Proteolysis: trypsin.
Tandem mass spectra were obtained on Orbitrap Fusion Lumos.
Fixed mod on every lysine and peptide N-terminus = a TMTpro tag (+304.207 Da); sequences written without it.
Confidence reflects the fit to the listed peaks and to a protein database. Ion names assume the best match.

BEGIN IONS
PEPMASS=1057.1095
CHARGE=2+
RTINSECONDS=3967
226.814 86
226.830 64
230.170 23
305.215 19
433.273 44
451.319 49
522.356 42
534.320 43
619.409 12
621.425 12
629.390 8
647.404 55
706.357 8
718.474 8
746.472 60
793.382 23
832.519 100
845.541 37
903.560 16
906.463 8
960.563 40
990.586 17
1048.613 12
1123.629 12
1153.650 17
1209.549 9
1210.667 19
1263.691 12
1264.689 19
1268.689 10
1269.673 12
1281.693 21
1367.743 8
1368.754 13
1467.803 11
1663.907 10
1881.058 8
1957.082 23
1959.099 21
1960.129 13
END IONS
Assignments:
- 451.319: y1
- 522.356: y2
- 621.425: y3
- 832.519: y5
- 903.560: y6
- 990.586: y7
- 1153.650: y8
- 1268.689: y9
- 1367.743: y10
- 433.273: b1
- 534.320: b2
- 647.404: b3
- 746.472: b4
- 845.541: b5
- 960.563: b6
- 1123.629: b7
- 1210.667: b8
- 1281.693: b9
- 1663.907: y13-NH3
- 629.390: b3-H2O
- 1263.691: b9-H2O
- 619.409: a3
- 718.474: a4
- 305.215: intact tag
- 1368.754: y10 isotope
Possible sequences:
1. QTIVVDYSAPNVAK	99%
Mods: only the fixed ones; Theoretical neutral mass: 2112.2076 Da; Error: -1.5 ppm; Cleavages seen: 12 of 13; Measured neutral mass: 2112.204 Da